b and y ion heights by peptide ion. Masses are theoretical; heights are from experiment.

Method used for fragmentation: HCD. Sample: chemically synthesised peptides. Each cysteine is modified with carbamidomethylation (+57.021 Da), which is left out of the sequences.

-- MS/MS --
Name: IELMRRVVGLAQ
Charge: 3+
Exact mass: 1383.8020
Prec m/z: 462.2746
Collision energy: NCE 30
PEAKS
147.0764, 44 y1
218.1135, 9 y2
243.1339, 3 b2
499.3024, 6 b8++
527.8131, 33 b9++
571.8450, 9 y10++
584.3552, 93 b10++
619.8737, 100 b11++
636.3663, 13 y11++
1054.6190, 2 b9

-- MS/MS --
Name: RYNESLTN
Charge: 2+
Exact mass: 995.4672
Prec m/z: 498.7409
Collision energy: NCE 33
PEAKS
133.0608, 100 y1
234.1084, 47 y2
325.6483, 2 b5++
432.7141, 15 b7++
434.2146, 6 b3
563.2672, 25 y5
650.2892, 61 b5
763.3734, 74 b6
864.4210, 39 b7

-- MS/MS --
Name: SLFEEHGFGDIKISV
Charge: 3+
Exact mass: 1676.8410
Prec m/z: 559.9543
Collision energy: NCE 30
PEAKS
118.0863, 7 y1
201.1234, 71 b2
205.1183, 13 y2
318.2024, 6 y3
348.1918, 4 b3
446.2973, 9 y4
536.7929, 10 y10++
559.3813, 11 y5
601.3142, 9 y11++
665.8355, 16 y12++
680.8303, 18 b12++
731.4298, 9 y7
739.3698, 100 y13++
795.9117, 2 y14++
878.4982, 2 y8
935.5197, 7 y9
1004.4472, 2 b9
1072.5786, 1 y10